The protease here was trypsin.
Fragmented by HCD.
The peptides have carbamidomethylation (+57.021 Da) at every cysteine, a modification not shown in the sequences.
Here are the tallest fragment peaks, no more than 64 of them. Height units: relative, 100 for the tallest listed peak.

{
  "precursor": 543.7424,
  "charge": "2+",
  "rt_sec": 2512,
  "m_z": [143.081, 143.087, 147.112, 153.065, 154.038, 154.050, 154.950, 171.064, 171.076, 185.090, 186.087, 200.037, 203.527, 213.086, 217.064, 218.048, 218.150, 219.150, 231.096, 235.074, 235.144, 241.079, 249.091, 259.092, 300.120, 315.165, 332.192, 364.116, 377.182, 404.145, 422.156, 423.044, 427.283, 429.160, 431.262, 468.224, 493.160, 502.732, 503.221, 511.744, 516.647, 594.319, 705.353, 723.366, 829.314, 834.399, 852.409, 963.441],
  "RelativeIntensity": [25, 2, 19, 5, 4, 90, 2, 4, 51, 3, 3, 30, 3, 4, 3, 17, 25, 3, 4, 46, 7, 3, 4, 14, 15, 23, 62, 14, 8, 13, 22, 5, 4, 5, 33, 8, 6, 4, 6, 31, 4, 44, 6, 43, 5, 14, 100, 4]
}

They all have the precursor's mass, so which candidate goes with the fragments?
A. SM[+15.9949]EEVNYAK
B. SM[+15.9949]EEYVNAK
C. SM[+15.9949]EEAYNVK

SM[+15.9949]EEYVNAK (B). A count of matched b and y ions gives 8 for A, 10 for B and 7 for C.

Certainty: 99%
Matched peaks: 852.409 [y7], 332.192 [y3], 171.076 [b2-CH4SO], 235.074 [b2], 594.319 [y5], 723.366 [y6], 431.262 [y4], 511.744 [precursor-CH4SO^2], 218.150 [y2], 315.165 [y3-NH3], 422.156 [internal EEY], 147.112 [y1], 300.120 [b3-CH4SO], 259.092 [internal EE], 364.116 [b3], 834.399 [y7-H2O], 404.145 [internal EEY-H2O], 377.182 [internal YVN], 705.353 [y6-H2O], 493.160 [b4], 429.160 [b4-CH4SO], 231.096 [internal EE-CO], 186.087 [internal NA], 241.079 [internal EE-H2O], 219.150 [y2+i], 217.064 [b2-H2O]